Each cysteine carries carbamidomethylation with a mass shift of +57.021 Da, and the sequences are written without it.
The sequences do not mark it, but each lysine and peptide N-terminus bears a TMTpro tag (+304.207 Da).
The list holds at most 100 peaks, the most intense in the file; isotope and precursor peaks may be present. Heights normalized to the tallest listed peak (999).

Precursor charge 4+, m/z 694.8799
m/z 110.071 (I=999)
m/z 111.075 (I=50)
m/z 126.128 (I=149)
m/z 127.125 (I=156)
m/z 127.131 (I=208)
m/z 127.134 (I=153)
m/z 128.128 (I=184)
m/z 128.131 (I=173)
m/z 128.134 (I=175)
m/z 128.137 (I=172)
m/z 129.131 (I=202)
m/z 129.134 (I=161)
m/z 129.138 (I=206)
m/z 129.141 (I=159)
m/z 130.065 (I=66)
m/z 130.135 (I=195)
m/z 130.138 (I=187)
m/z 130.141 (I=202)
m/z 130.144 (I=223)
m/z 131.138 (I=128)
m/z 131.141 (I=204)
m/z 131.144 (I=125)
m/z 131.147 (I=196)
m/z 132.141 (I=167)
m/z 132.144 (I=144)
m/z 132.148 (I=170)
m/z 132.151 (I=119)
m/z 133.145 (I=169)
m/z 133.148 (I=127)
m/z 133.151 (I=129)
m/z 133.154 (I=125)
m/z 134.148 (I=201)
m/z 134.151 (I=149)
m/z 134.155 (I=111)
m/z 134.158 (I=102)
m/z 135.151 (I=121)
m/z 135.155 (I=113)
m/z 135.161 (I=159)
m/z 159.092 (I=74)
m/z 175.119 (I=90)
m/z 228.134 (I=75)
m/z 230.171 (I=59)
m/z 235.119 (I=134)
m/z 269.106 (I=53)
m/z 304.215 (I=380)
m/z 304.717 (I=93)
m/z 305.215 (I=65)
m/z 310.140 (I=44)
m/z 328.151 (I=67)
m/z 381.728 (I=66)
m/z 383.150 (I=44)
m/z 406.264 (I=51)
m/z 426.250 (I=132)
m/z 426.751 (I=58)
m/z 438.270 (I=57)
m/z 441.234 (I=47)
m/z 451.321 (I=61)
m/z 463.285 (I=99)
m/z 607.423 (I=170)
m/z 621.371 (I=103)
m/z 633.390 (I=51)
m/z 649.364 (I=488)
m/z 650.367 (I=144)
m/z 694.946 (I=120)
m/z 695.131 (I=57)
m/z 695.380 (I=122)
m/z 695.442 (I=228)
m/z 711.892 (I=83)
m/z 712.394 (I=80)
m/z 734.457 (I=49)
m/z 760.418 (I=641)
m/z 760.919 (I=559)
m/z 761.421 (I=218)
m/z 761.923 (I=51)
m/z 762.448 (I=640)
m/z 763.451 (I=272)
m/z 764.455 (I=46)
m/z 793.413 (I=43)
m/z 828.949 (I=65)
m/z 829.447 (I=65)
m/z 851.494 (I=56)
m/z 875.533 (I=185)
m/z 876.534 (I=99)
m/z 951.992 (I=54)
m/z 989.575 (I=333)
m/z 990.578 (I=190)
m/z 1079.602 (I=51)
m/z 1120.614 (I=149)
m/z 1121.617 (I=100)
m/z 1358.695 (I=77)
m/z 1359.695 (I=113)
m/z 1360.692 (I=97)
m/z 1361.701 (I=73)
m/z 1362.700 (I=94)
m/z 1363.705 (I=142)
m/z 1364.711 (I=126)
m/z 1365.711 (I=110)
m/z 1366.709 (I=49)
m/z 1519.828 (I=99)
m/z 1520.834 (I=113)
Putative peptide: TGWLINMHPTEILDEDKR
Probability correct: 99%
Other candidates: none close
Calculated mass: 2775.4875 Da; Error: +1.1 ppm; Protein match: DNA polymerase epsilon catalytic subunit A (POLE, Q07864); Position in protein: 60-77; Organism: Homo sapiens; Stretches of unproven order: T10-I12, L13-D14, E15-D16
Fragment matches: 175.119: y1; 607.423: y2; 304.215: y2++; 851.494: y4; 426.250: y4++; 1079.602: y6; 711.892: y9++; 1519.828: y10; 760.418: y10++; 828.949: y11++; 406.264: b1; 463.285: b2; 649.364: b3; 762.448: b4; 875.533: b5; 989.575: b6; 1120.614: b7; 621.371: a3; 734.457: a4; 228.134: int(IN); 235.119: int(HP); 269.106: int(MH); 310.140: int(PTE-H2O); 328.151: int(PTE); 383.150: int(NMH); 441.234: int(PTEI); 110.071: imm. H; 159.092: imm. W; 305.215: tag ion; 126.128: tag reporter; 127.125: tag reporter; 127.131: tag reporter; 127.134: tag reporter; 128.128: tag reporter; 128.131: tag reporter; 128.134: tag reporter; 128.137: tag reporter; 129.131: tag reporter; 129.134: tag reporter; 129.138: tag reporter; 129.141: tag reporter; 130.135: tag reporter; 130.138: tag reporter; 130.141: tag reporter; 130.144: tag reporter; 131.138: tag reporter; 131.141: tag reporter; 131.144: tag reporter; 131.147: tag reporter; 132.141: tag reporter; 132.144: tag reporter; 132.148: tag reporter; 132.151: tag reporter; 133.145: tag reporter; 133.148: tag reporter; 133.151: tag reporter; 133.154: tag reporter; 134.148: tag reporter; 134.151: tag reporter; 134.155: tag reporter; 134.158: tag reporter; 135.151: tag reporter; 135.155: tag reporter; 135.161: tag reporter; 111.075: imm. H iso1; 304.717: y2++ iso1; 426.751: y4++ iso1; 650.367: b3 iso1; 712.394: y9++ iso1; 760.919: y10++ iso1; 761.421: y10++ iso2; 761.923: y10++ iso3; 763.451: b4 iso1; 764.455: b4 iso2; 829.447: y11++ iso1; 876.534: b5 iso1; 990.578: b6 iso1; 1121.617: b7 iso1; 1520.834: y10 iso1

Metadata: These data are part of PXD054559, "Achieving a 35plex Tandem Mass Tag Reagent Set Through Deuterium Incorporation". Organism: Homo sapiens. Experimental condition: material: cells. Protease for the digest: trypsin. Precursor fragmentation: HCD.